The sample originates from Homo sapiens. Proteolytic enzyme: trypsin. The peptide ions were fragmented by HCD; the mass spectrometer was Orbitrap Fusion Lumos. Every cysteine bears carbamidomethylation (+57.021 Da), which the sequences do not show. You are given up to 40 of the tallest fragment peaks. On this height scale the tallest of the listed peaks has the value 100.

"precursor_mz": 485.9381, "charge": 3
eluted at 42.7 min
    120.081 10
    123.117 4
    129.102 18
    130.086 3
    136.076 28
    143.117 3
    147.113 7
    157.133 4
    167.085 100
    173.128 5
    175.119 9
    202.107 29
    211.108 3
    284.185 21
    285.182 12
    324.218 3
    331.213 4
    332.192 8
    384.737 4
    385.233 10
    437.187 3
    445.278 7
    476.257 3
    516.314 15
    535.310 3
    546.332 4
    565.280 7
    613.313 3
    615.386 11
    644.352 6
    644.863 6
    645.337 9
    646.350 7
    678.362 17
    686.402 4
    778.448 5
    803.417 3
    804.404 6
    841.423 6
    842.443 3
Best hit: KLYCIYVAIGQK
Estimated confidence: 99%
Other candidates: nothing close
Mods: only the fixed ones | Theoretical neutral mass: 1454.7956 Da | Explained intensity: 34% | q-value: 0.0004 | Source protein: ATP synthase F(1) complex subunit alpha, mitochondrial (ATP5F1A, P25705) | Position in protein: 241-252 | Species: Homo sapiens | Measured neutral mass: 1454.792 Da | Order taken from the database: K1-C4, G10-Q11
Fragment matches: [(129.102, "y1-H2O"), (130.086, "y1-NH3"), (136.076, "imm Y"), (147.113, "y1"), (332.192, "y3"), (437.187, "LYC internal"), (445.278, "y4"), (516.314, "y5"), (565.280, "b4"), (615.386, "y6"), (646.350, "b11-H2O++"), (678.362, "b5"), (778.448, "y7"), (841.423, "b6")]